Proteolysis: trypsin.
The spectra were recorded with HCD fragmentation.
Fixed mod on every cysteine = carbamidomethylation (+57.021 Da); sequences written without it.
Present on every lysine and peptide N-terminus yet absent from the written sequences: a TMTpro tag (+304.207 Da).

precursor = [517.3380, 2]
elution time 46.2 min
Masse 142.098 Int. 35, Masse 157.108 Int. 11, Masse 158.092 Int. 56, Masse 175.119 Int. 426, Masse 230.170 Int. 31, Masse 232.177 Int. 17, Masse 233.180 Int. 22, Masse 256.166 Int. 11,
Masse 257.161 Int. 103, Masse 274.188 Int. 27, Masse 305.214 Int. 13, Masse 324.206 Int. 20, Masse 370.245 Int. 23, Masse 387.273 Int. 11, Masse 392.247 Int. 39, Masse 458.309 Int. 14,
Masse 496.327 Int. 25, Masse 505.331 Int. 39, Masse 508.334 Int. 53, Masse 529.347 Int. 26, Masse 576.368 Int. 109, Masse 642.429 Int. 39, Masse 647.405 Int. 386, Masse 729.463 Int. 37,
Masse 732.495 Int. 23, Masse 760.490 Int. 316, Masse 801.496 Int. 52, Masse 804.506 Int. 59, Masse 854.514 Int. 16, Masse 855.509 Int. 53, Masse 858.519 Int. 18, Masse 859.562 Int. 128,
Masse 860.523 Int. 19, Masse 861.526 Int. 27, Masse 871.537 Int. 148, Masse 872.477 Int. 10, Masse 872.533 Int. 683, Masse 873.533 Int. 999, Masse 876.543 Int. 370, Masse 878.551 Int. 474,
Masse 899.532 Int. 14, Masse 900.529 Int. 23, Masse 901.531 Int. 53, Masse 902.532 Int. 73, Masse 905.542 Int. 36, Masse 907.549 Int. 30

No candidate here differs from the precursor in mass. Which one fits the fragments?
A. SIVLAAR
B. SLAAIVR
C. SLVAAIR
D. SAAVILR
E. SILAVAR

Final answer: B, SLAAIVR.

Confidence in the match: very high
Peak annotations:
m/z 175.12: y1
m/z 274.19: y2
m/z 387.27: y3
m/z 458.31: y4
m/z 529.35: y5
m/z 642.43: y6
m/z 392.25: b1
m/z 505.33: b2
m/z 576.37: b3
m/z 647.41: b4
m/z 760.49: b5
m/z 859.56: b6
m/z 157.11: y1-H2O
m/z 158.09: y1-NH3
m/z 257.16: y2-NH3
m/z 370.25: y3-NH3
m/z 732.50: a5
m/z 508.33: p-H2O++
m/z 256.17: int(LAA)
m/z 305.21: whole tag